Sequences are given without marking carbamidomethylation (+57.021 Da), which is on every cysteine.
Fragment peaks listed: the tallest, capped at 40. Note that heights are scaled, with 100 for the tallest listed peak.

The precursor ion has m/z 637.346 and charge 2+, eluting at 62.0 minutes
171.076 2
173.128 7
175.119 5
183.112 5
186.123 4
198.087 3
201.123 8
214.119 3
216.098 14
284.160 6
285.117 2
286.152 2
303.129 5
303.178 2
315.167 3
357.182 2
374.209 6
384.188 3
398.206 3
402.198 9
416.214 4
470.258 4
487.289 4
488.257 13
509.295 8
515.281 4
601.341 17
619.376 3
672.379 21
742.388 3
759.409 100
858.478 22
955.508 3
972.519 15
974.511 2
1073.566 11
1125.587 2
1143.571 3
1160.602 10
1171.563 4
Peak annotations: 175.119: y(1), 303.178: y(2), 488.257: y(4), 601.341: y(5), 672.379: y(6), 759.409: y(7), 858.478: y(8), 972.519: y(9), 1073.566: y(10), 1160.602: y(11), 201.123: b(2), 416.214: b(4), 515.281: b(5), 286.152: y(2)-NH3, 742.388: y(7)-NH3, 1143.571: y(11)-NH3, 183.112: b(2)-H2O, 284.160: b(3)-H2O, 398.206: b(4)-H2O, 173.128: a(2), 487.289: a(5), 186.123: internal NV-CO, 198.087: internal TN-H2O, 214.119: internal NV, 216.098: internal TN, 285.117: internal STN-H2O, 303.129: internal STN, 315.167: internal TNV, 402.198: internal STNV
Call: ISTNVSAINAQR
ID confidence: 99%
Calculated monoisotopic mass: 1272.6786 Da
Explained intensity: 88%
Bonds covered: 10 of 11
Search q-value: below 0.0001

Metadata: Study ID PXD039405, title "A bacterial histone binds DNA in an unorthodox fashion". Sample conditions: organism: Bdellovibrio bacteriovorus; material: cells; extract: whole cell extract; method: Q Exactive, HCD, 120 min gradient. Proteolysis was carried out with trypsin. Fragmentation was done with HCD.